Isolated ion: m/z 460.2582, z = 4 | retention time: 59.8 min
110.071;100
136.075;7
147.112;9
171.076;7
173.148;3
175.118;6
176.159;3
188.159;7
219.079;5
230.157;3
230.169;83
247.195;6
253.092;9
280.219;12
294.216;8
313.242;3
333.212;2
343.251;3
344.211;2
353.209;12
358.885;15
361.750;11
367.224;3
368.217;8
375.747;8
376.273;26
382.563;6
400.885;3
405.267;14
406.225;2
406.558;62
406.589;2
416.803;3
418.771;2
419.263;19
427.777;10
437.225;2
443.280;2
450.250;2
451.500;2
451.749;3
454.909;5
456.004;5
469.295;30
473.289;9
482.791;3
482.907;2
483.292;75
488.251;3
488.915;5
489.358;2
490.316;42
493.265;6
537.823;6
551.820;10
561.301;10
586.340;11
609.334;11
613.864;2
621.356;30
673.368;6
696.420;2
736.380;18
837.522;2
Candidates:
#1 (tmt)-K(tmt)YSQHDMNK(tmt) (confidence 99%)
PTMs: a TMT 6/10/11-plex tag on the N-terminus, a TMT 6/10/11-plex tag on K1 and a TMT 6/10/11-plex tag on K9
Elemental formula: C72[13C]12H135N18[15N]3O22S
Mass error: -4.8 ppm
Backbone bonds with an ion: 8 of 8
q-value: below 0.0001
Residues whose order the peaks leave open: none
Marked peaks: immonium H (110.07), immonium Y (136.08), whole tag (230.17), internal HD (253.09), b1 2+ (294.22), b5 3+ (368.22), b2 2+ (375.75), y1 (376.27), b6 3+ (406.56), b3 2+ (419.26), y5 2+ (437.23), precursor-NH3 4+ (456.00), y2-NH3 (473.29), b4 2+ (483.29), b8 3+ (488.25), y2 (490.32), b5 2+ (551.82), b6 2+ (609.33), y3 (621.36), y4 (736.38), b3 (837.52)

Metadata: The study covers Mus musculus and Rattus norvegicus. Proteins digested with trypsin, TMT 10-plex labelled, pooled, high-pH RP fractionated; biotinylated (formerly S-nitrosated) peptides enriched by avidin affinity; nano-LC C18 on Orbitrap, data-dependent CID MS/MS. Proteins were subjected to digestion with trypsin. The experiment used Q Exactive HF as its mass spectrometer.